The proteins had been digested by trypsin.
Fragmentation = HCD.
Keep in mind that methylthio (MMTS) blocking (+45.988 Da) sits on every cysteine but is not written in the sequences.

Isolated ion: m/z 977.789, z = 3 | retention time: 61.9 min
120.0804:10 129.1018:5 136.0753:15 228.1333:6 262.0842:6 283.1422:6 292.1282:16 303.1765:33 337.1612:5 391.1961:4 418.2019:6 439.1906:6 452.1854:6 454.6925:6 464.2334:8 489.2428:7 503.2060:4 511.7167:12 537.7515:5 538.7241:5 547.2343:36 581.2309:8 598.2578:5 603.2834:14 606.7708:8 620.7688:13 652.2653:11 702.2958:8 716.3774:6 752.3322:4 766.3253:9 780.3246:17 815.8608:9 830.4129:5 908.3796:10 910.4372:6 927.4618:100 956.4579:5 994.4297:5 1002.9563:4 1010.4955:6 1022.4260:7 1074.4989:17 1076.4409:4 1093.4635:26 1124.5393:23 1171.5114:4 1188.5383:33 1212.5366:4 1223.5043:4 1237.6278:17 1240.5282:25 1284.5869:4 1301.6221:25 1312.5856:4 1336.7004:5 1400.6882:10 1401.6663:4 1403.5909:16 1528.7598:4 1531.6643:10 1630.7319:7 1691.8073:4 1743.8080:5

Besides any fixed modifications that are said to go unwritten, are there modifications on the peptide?
Yes. To be listed: oxidation on M17.

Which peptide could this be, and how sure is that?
{"AQHDEAQQNAFYQVLNM(ox)PNLNADQR": "99%"}

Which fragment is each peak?
imm F (120.08) | imm Y (136.08) | QV internal (228.13) | NM(ox) internal (262.08) | YQ internal (292.13) | y2 (303.18) | b3 (337.16) | YQV internal (391.20) | y3 (418.20) | b4 (452.19) | b8²⁺ (454.69) | y8²⁺ (464.23) | y4 (489.24) | b9-NH3²⁺ (503.21) | b9²⁺ (511.72) | y9²⁺ (537.75) | b10-NH3²⁺ (538.72) | b10²⁺ (547.23) | b5 (581.23) | y5 (603.28) | b11²⁺ (620.77) | b6 (652.27) | b12²⁺ (702.30) | a7 (752.33) | b13²⁺ (766.33) | b7 (780.32) | b14²⁺ (815.86) | y7 (830.41) | b8 (908.38) | y8-NH3 (910.44) | y8 (927.46) | b17-NH3²⁺ (994.43) | b17²⁺ (1002.96) | y9-CH4SO (1010.50) | b9 (1022.43) | y9 (1074.50) | b10-NH3 (1076.44) | b10 (1093.46) | y10-CH4SO (1124.54) | y10-NH3 (1171.51) | y10 (1188.54) | a11 (1212.54) | b11-NH3 (1223.50) | y11-CH4SO (1237.63) | b11 (1240.53) | y11-NH3 (1284.59) | y11 (1301.62) | y12-CH4SO (1336.70) | y12 (1400.69) | b12 (1403.59) | y13 (1528.76) | b13 (1531.66) | b14 (1630.73) | y14 (1691.81) | b15 (1743.81)

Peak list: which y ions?
y2, y3, y4, y5, y7, y8, y9, y10, y11, y12, y13 and y14.

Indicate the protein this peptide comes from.
Immunoglobulin G-binding protein A (spa, P38507, Staphylococcus aureus), residues 37 to 61.

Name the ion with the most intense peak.
You are looking at y8 at m/z 927.4618, which corresponds to the last 8 residues (PNLNADQR), charge 1+.

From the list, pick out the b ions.
b3, b4, b5, b6, b7, b8, b9, b10, b11, b12, b13, b14, b15 and b17.